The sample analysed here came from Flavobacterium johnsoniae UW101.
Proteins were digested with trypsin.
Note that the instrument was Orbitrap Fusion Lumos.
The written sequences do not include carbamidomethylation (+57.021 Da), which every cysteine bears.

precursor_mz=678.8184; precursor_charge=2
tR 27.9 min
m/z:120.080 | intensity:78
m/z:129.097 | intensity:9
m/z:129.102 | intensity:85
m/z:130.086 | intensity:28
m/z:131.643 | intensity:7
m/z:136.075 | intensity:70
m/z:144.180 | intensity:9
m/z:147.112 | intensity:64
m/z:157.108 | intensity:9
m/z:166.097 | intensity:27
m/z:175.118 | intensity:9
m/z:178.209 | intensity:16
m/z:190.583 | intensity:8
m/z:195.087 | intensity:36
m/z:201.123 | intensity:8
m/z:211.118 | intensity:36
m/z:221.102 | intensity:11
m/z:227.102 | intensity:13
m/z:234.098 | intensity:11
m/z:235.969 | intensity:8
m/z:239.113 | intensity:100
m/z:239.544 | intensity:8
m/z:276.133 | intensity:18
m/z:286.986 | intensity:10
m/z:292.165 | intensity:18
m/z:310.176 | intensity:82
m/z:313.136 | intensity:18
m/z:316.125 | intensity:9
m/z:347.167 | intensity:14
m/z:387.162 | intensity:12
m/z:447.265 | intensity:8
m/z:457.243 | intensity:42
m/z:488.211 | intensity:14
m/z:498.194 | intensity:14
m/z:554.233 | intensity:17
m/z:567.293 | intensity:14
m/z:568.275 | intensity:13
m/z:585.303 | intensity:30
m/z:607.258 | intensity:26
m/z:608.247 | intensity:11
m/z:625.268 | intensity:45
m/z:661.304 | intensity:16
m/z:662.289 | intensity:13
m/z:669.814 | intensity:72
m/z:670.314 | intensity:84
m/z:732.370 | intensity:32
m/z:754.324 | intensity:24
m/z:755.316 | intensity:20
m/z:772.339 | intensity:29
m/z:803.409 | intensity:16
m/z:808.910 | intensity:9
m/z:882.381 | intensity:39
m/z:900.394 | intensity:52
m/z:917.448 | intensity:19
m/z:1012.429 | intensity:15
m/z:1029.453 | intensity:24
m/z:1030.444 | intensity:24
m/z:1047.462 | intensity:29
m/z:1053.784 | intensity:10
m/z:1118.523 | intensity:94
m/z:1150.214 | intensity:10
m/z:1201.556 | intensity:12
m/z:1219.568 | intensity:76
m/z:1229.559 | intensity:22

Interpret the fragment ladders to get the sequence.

The precursor at m/z 678.8184, charge 2+, has a neutral mass of 1355.622 Da.

With water plus a proton (19.018) as the starting point, the y ladder from the C-terminus reads:
y1 147.112: +128.094 = K
y2 310.176: +163.064 = Y
y3 457.243: +147.067 = F
y4 585.303: +128.060 = Q
y5 732.370: +147.067 = F
y6 803.409: +71.039 = A
y7 917.448: +114.039 = N
y9 1118.523: +201.075 = maybe N + S; order not shown
y10 1219.568: +101.045 = T
Last y ion to MH+: 137.06 = H

From a start of one proton (1.007), the b ions read from the N-terminal end:
b2 239.113: +238.106 = maybe H + T; order not shown
b(n) 554.233: +315.120 = maybe E + W; order not shown
b(n) 625.268: +71.035 = A
b(n) 772.339: +147.071 = F
b(n) 900.394: +128.055 = Q
b(n) 1047.462: +147.068 = F
Between the last b ion and the whole peptide (MH+ - H2O): 291.16 = maybe K + Y; order not shown

These singly charged ions give only part of the sequence: HT<201.075>NAFQFYK.

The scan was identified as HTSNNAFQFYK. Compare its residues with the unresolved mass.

201.075 = SN (calculated 201.075)
The whole peptide comes to 1355.626 Da, against 1355.622 measured.

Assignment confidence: high, 99%
Ions assigned:
| m/z | ion |
|---|---|
| 147.112 | y1 |
| 310.176 | y2 |
| 457.243 | y3 |
| 585.303 | y4 |
| 732.370 | y5 |
| 803.409 | y6 |
| 917.448 | y7 |
| 1118.523 | y9 |
| 1219.568 | y10 |
| 239.113 | b2 |
| 554.233 | b5 |
| 625.268 | b6 |
| 313.136 | b6++ |
| 772.339 | b7 |
| 900.394 | b8 |
| 1047.462 | b9 |
| 129.102 | y1-H2O |
| 130.086 | y1-NH3 |
| 292.165 | y2-H2O |
| 567.293 | y4-H2O |
| 568.275 | y4-NH3 |
| 1201.556 | y10-H2O |
| 221.102 | b2-H2O |
| 607.258 | b6-H2O |
| 608.247 | b6-NH3 |
| 754.324 | b7-H2O |
| 755.316 | b7-NH3 |
| 882.381 | b8-H2O |
| 1029.453 | b9-H2O |
| 1030.444 | b9-NH3 |
| 211.118 | a2 |
| 669.814 | p-H2O++ |
| 276.133 | int FQ |
| 316.125 | int SNN |
| 387.162 | int SNNA |
| 120.080 | Imm-F |
| 136.075 | Imm-Y |
| 670.314 | p-H2O++ isotope |